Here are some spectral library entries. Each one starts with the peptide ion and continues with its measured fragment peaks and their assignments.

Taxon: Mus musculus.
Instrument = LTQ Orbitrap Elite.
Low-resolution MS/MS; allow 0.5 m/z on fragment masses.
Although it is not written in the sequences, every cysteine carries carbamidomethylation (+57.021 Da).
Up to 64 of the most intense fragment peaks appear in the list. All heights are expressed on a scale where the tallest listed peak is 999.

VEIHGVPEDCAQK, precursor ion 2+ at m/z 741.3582
329.30 = 70 "y3-NH3" | 357.25 = 81 | 407.27 = 71 | 451.57 = 49 | 479.31 = 67 "b4"
489.47 = 59 | 506.18 = 98 "y4" | 536.15 = 114 "b5" | 539.48 = 53 | 540.67 = 49
567.31 = 51 | 570.84 = 452 "y10²⁺" | 571.73 = 87 | 596.41 = 62 | 607.21 = 74
610.18 = 111 | 613.43 = 210 | 617.86 = 79 | 621.43 = 51 "y5" | 627.31 = 224 "y11²⁺"
628.37 = 101 | 635.32 = 498 "b6" | 636.51 = 101 "b6 M+1" | 652.76 = 51 | 654.17 = 68
676.52 = 68 | 687.79 = 98 | 688.66 = 97 | 697.28 = 59 | 698.23 = 65
700.38 = 56 | 701.36 = 54 | 703.97 = 72 | 704.99 = 155 | 706.01 = 999
708.44 = 60 | 709.68 = 48 | 714.39 = 62 "b7-H2O" | 719.11 = 54 | 720.20 = 79
722.38 = 104 | 723.37 = 459 | 724.31 = 93 | 725.17 = 80 | 728.39 = 56
731.27 = 218 | 732.03 = 123 | 732.67 = 149 | 757.32 = 130 | 808.00 = 54
828.48 = 82 | 847.33 = 764 "y7" | 848.39 = 270 "y7 M+1" | 899.89 = 66 | 946.45 = 128 "y8"
947.46 = 51 "y8 M+1" | 1003.49 = 274 "y9" | 1004.42 = 105 "y9 M+1" | 1028.41 = 56 | 1077.84 = 73
1125.50 = 254 | 1126.63 = 159 | 1141.65 = 70 | 1335.77 = 57 "b12"
Confidence: 0.99

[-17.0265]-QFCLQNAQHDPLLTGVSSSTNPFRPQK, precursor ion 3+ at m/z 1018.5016
372.41 = 214 "y3" | 419.13 = 568 "b3" | 420.25 = 273 | 528.54 = 178 | 532.34 = 193 "b4"
661.82 = 654 "b11²⁺" | 662.58 = 326 | 753.35 = 203 "y14²⁺" | 754.03 = 328 | 772.46 = 836 "y6"
773.50 = 369 "y6 M+1" | 774.52 = 257 | 817.08 = 219 | 825.37 = 169 "b14²⁺" | 845.33 = 857 "b7"
846.52 = 275 "b7 M+1" | 879.72 = 193 | 886.43 = 382 "y7" | 887.62 = 213 "y7 M+1" | 906.39 = 255
915.08 = 646 "y17²⁺" | 915.79 = 652 | 972.66 = 670 "y18²⁺" | 973.74 = 268 | 987.60 = 414 "y8"
1006.53 = 165 | 1007.34 = 280 | 1041.37 = 764 "y19²⁺" | 1042.17 = 171 | 1074.62 = 205 "y9"
1096.09 = 223 "y20-H2O²⁺" | 1096.96 = 465 | 1105.73 = 284 | 1111.71 = 198 | 1141.15 = 676
1161.83 = 439 | 1162.69 = 255 | 1189.27 = 250 | 1197.76 = 458 "y22²⁺" | 1198.36 = 275
1199.17 = 267 | 1225.47 = 921 "b10" | 1226.46 = 314 "b10 M+1" | 1227.70 = 226 | 1231.74 = 238
1244.75 = 164 | 1248.65 = 519 "y11" | 1249.71 = 391 "y11 M+1" | 1250.83 = 211 | 1253.50 = 291
1333.41 = 278 | 1334.25 = 191 | 1341.83 = 999 "b24²⁺" | 1342.94 = 859 | 1405.77 = 164
1435.60 = 346 "b12" | 1436.68 = 415 | 1454.39 = 194 "b26²⁺" | 1505.71 = 260 "y14" | 1548.67 = 242 "b13"
1549.90 = 340 | 1805.83 = 253 "b16" | 1807.00 = 168 "b16 M+1" | 1828.87 = 164 "y17"
Confidence: 0.99

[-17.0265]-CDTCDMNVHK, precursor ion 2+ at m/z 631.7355
266.11 = 87 "y2-H2O" | 284.14 = 92 "y2" | 314.14 = 41 | 342.19 = 44 "b3-H2O" | 359.10 = 67
360.10 = 151 "b3" | 377.05 = 33 | 383.25 = 60 "y3" | 411.03 = 67 | 443.24 = 54
452.12 = 82 "y7²⁺" | 454.50 = 35 | 456.32 = 37 | 457.26 = 64 | 479.45 = 43
482.23 = 57 | 493.64 = 40 | 497.31 = 130 "y4" | 500.28 = 53 | 502.27 = 155 "b4-H2O"
502.96 = 308 "y8²⁺" | 520.25 = 38 "b4" | 526.34 = 41 | 531.72 = 37 | 544.17 = 56
563.62 = 42 | 568.03 = 32 | 570.31 = 42 | 587.33 = 122 | 592.01 = 82
595.69 = 39 | 596.62 = 37 | 597.26 = 40 | 598.74 = 32 | 609.27 = 55
610.41 = 102 | 611.27 = 75 | 613.45 = 186 | 614.33 = 147 | 615.38 = 61
616.96 = 72 | 619.30 = 41 | 621.78 = 71 | 622.75 = 999 "p-H2O²⁺" | 635.10 = 42 "b5"
689.28 = 49 | 708.66 = 52 | 724.70 = 33 | 725.53 = 58 | 726.43 = 70 "y6-NH3"
743.35 = 267 "y6" | 744.46 = 131 "y6 M+1" | 751.28 = 65 | 766.22 = 59 "b6" | 788.84 = 86
789.74 = 45 | 853.96 = 66 | 903.43 = 56 "y7" | 940.59 = 36 | 979.32 = 180 "b8"
980.37 = 68 "b8 M+1" | 1116.38 = 196 "b9" | 1117.58 = 76 | 1134.53 = 32
Confidence: 0.99

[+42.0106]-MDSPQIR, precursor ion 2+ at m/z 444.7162
147.11 = 74 | 175.05 = 81 "y1" | 208.64 = 55 | 215.06 = 75 | 244.05 = 101
265.22 = 66 | 266.15 = 73 | 270.03 = 65 | 287.18 = 56 | 288.17 = 169 "y2"
303.16 = 291 | 312.19 = 58 | 315.75 = 902 | 330.27 = 275 | 358.08 = 239 "b3-H2O"
359.06 = 139 | 375.19 = 83 | 393.49 = 58 | 399.14 = 67 "y3-NH3" | 402.38 = 78
403.27 = 66 | 404.78 = 153 | 408.52 = 73 | 413.44 = 320 | 416.27 = 999 "y3"
417.23 = 153 "y3 M+1" | 426.19 = 132 | 427.28 = 284 | 428.22 = 75 | 429.26 = 77
430.18 = 80 | 432.37 = 106 | 433.24 = 66 | 434.49 = 98 | 435.31 = 648 "p-H2O²⁺"
436.11 = 400 | 436.76 = 440 | 438.36 = 211 | 470.37 = 63 | 473.13 = 216 "b4"
474.31 = 57 "b4 M+1" | 478.84 = 81 | 488.26 = 87 | 498.48 = 100 | 502.24 = 61
513.51 = 97 "y4" | 514.36 = 68 | 529.46 = 83 | 531.29 = 609 | 532.31 = 181
537.87 = 60 | 545.71 = 56 | 584.56 = 59 | 600.41 = 78 "y5" | 609.15 = 76
610.37 = 59 | 630.59 = 59 | 644.52 = 70 | 672.39 = 57 | 697.50 = 70
742.36 = 215 | 743.61 = 135 | 760.46 = 147 | 761.64 = 211
Confidence: 0.99